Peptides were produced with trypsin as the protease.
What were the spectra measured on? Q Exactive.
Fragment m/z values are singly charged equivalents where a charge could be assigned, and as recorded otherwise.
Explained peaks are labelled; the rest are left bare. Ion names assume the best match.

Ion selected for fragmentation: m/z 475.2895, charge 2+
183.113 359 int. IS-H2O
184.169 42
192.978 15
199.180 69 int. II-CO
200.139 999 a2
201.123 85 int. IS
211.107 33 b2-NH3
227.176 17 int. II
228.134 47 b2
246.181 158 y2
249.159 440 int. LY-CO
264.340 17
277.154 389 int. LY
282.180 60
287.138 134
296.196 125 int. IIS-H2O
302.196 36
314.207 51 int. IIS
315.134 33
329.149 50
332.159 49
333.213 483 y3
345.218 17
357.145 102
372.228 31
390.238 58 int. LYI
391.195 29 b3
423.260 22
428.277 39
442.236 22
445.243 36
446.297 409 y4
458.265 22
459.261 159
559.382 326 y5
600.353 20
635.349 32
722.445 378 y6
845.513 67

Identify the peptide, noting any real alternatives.
NLYIISVK - 99%

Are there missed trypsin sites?
Zero missed sites.

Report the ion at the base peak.
Peak at m/z 200.139, assigned a2: the first 2 residues (NL), charge 1+, minus CO.

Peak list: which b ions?
b2 and b3.

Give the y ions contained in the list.
y2, y3, y4, y5 and y6.